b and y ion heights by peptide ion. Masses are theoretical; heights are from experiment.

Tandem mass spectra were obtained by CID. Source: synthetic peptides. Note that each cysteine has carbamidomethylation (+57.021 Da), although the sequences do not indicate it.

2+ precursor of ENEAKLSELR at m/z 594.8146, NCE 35
288.203 | 100 (y(2)); 617.362 | 100 (y(5)); 504.278 | 67 (y(4)); 530.293 | 53 (y(9)^2+); 745.457 | 47 (y(6));
816.494 | 47 (y(7)); 901.426 | 47 (b(8)); 408.751 | 27 (y(7)^2+); 373.135 | 13 (b(3)); 572.267 | 13 (b(5));
685.352 | 13 (b(6)); 945.536 | 13 (y(8)); 417.246 | 7 (y(3)); 473.272 | 7 (y(8)^2+)

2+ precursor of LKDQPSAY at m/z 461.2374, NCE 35
437.203 | 100 (y(4)); 485.272 | 54 (b(4)); 740.394 | 37 (b(7)); 182.081 | 25 (y(1)); 669.357 | 14 (b(6));
680.289 | 12 (y(6)); 242.186 | 11 (b(2)); 253.118 | 11 (y(2)); 340.150 | 6 (y(3)); 370.701 | 5 (b(7)^2+);
357.213 | 4 (b(3)); 582.325 | 4 (b(5)); 808.384 | 4 (y(7)); 565.262 | 3 (y(5)); 243.140 | 1 (b(4)^2+);
404.695 | 1 (y(7)^2+)

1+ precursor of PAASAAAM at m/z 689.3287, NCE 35
540.278 | 100 (b(7)); 469.241 | 68 (b(6)); 398.203 | 22 (b(5)); 240.134 | 18 (b(3)); 327.166 | 11 (b(4));
521.239 | 7 (y(6)); 450.202 | 4 (y(5)); 363.170 | 3 (y(4)); 292.133 | 1 (y(3))